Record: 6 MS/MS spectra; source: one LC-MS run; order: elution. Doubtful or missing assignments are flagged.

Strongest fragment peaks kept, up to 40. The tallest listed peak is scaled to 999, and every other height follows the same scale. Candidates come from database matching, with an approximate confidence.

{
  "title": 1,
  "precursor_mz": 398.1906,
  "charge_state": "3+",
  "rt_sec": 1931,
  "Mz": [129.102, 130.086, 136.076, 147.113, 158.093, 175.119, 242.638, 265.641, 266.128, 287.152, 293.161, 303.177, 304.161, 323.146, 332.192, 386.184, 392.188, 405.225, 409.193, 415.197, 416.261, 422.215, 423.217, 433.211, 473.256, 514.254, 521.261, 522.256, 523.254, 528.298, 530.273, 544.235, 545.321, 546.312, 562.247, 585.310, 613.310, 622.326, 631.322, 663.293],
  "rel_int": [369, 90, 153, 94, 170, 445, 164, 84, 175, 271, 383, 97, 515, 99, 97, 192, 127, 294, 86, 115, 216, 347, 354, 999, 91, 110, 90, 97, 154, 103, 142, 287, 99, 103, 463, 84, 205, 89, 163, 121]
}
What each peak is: {"158.09": "y1-NH3", "175.12": "y1", "265.64": "b4++", "287.15": "b2-NH3", "304.16": "y2", "323.15": "y5-H2O++", "392.19": "prec-H2O+++", "405.23": "a3", "415.20": "y3-H2O", "523.25": "y8++", "530.27": "b4", "544.24": "y4-H2O", "562.25": "y4", "613.31": "b5-H2O", "631.32": "b5", "663.29": "y5"}
Peptide: FREPTEEER
Conf.: secure
Mods: none
Error: -1.7 ppm
Cleavages seen: 5 of 8
Neutral mass: 1191.550 Da

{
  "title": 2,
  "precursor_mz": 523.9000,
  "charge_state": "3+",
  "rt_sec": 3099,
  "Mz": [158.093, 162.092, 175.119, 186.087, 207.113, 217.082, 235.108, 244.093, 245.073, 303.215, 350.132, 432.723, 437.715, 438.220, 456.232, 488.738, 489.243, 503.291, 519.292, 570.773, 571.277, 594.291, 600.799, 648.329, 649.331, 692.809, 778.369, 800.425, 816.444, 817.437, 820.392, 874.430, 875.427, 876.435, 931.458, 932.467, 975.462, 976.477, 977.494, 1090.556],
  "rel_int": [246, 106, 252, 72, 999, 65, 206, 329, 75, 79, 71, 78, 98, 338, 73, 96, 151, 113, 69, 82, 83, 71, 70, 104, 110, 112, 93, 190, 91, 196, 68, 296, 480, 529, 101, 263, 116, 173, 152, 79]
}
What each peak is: {"158.09": "a2", "175.12": "y1", "186.09": "b2", "303.22": "y2", "503.29": "y4", "570.77": "y9++", "571.28": "y9++ M+1", "692.81": "y11++", "800.43": "y7-CH4SO", "975.46": "y8-H2O"}
Peptide: NADEFEDM[+15.9949]VAEKR
Conf.: probable
Mods: oxidation on M8
Error: +0.3 ppm
Cleavages seen: 5 of 12
Neutral mass: 1568.678 Da

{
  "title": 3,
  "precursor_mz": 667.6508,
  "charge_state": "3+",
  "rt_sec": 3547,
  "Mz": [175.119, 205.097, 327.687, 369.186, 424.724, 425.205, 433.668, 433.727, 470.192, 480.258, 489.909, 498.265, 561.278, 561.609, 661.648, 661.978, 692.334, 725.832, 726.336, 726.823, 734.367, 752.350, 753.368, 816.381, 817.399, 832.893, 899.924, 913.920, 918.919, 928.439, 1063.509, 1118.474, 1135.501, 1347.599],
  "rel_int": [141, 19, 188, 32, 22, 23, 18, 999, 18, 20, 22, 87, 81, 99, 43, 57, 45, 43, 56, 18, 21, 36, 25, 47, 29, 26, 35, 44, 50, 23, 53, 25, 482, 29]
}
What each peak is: {"175.12": "y1", "205.10": "b2", "327.69": "y5++", "369.19": "int. RDP", "424.72": "y7-H2O++", "433.73": "y7++", "480.26": "y4-H2O", "498.27": "y4", "561.28": "y14+++", "561.61": "y14+++ M+1", "661.65": "prec-H2O+++", "661.98": "prec-NH3+++", "692.33": "int. PDRPPE", "725.83": "y12-NH3++", "726.34": "y12-NH3++ M+1", "752.35": "b13++", "832.89": "y14-NH3++", "913.92": "b16++", "918.92": "y16-NH3++", "1118.47": "b10-NH3", "1135.50": "b10"}
Peptide: FGDTLNESRDPDRPPER
Conf.: probable
Mods: none
Error: -2.1 ppm
Cleavages seen: 6 of 16
Neutral mass: 1999.931 Da

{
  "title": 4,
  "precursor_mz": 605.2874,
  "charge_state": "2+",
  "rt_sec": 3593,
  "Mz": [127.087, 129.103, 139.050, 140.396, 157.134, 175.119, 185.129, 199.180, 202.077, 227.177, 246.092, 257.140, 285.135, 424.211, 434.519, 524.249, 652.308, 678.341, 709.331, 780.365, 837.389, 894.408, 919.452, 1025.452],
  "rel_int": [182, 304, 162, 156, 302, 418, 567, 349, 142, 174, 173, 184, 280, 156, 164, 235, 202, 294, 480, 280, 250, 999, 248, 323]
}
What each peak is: {"157.13": "a2", "175.12": "y1", "185.13": "b2", "246.09": "int. MGG", "524.25": "y4", "652.31": "y6", "709.33": "y7", "780.37": "y8", "837.39": "y9", "894.41": "y10", "1025.45": "y11"}
Peptide: LAMGGAGGASFDR
Conf.: secure
Mods: none
Error: -0.5 ppm
Cleavages seen: 8 of 12
Protein match: Heterogeneous nuclear ribonucleoprotein M (Hnrnpm, Q9D0E1)
Neutral mass: 1208.560 Da

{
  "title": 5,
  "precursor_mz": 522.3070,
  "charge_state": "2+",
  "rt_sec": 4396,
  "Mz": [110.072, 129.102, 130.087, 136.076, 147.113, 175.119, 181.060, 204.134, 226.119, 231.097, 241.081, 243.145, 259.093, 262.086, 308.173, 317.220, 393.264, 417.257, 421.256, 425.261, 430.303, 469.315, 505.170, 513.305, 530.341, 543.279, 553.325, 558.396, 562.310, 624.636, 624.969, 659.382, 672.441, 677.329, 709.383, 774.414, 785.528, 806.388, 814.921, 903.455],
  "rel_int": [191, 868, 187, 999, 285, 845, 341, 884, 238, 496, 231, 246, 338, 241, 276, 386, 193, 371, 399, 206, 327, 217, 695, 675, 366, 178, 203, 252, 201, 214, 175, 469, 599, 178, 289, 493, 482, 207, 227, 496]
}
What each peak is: {"129.10": "y1-H2O", "130.09": "y1-NH3", "147.11": "y1", "204.13": "y2", "231.10": "a2", "241.08": "b2-H2O", "259.09": "b2", "317.22": "y3", "393.26": "y7++", "430.30": "y4", "469.32": "int. LNKL", "513.31": "prec-H2O++", "558.40": "y5", "672.44": "y6", "709.38": "b6-H2O", "785.53": "y7"}
Peptide: EELNKLLGK
Conf.: secure
Mods: none
Error: -2.7 ppm
Cleavages seen: 7 of 8
Neutral mass: 1042.599 Da

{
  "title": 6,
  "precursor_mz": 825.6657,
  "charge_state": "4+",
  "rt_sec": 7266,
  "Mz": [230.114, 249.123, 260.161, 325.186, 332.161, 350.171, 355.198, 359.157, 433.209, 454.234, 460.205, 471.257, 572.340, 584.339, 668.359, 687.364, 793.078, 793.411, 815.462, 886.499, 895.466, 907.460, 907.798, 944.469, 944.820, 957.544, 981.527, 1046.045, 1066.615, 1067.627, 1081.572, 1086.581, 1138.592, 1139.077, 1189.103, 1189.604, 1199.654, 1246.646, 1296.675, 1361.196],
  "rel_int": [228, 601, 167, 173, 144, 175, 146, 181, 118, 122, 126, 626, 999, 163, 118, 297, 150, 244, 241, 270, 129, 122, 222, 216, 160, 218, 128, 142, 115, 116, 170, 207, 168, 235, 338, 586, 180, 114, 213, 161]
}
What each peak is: {"230.11": "int. TQ", "249.12": "b2", "332.16": "b3-H2O", "350.17": "b3", "355.20": "int. PSAV", "359.16": "int. TQE", "433.21": "b4-H2O", "460.21": "int. TTQE", "572.34": "y6", "687.36": "y7", "793.41": "y22+++", "815.46": "y8", "886.50": "y9", "895.47": "y16++", "907.80": "y25+++", "957.54": "y10", "981.53": "y18++", "1046.05": "y19++", "1081.57": "y20++", "1086.58": "y11", "1139.08": "y21++", "1189.60": "y22++", "1199.65": "y12", "1296.68": "y24++", "1361.20": "y25++"}
Peptide: TFTTQETITN[+0.9840]AETAKEWFLEAAKDPSAVAK
Conf.: favoured
Close rivals: TFTTQETITNAETAKEWFLEAAKDPSAVAK selected as M+1, outside chance
The 1 Da shift has two readings: isotope or deamidation.
Neutral mass: 3298.634 Da

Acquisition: This one is from Mus musculus. Digestion was done with trypsin. The measurements used Orbitrap Exploris 480 as the mass spectrometer and HCD for fragmentation.